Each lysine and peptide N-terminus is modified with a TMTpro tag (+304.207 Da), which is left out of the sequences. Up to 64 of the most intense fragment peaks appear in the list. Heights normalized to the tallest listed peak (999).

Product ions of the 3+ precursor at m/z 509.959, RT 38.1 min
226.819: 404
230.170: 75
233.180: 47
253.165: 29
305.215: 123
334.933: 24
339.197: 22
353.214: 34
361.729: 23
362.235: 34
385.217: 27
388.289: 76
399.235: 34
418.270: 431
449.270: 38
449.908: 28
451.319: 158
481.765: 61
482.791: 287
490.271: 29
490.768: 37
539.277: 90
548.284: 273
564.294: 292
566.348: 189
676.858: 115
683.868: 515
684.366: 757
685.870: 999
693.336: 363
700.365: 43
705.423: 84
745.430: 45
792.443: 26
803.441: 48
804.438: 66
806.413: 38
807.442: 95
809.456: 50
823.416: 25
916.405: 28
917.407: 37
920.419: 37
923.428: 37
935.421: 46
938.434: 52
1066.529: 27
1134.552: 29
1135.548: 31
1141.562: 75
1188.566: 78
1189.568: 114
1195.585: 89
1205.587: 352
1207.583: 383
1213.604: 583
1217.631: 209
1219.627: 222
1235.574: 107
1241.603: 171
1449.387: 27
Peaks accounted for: 305.22: tag ion, 353.21: y3-NH3++, 361.73: y3++, 362.24: b1, 385.22: internal-LRD, 399.24: internal-ELR, 418.27: y4++, 449.27: b2, 451.32: y1, 481.77: b6++, 482.79: y5++, 539.28: b7++, 564.29: b3, 566.35: y2, 693.34: b4, 705.42: y3-NH3
Shortlist:
1) GSDELRDK (confident)
Modifications: only the fixed ones
Molecular formula: C52[13C]14H112N14[15N]4O22
Matched intensity: 26%
Bonds covered: 7 of 7
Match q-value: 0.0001

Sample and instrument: The peptides come from proteins digested with trypsin. Instrument used: Orbitrap Fusion Lumos.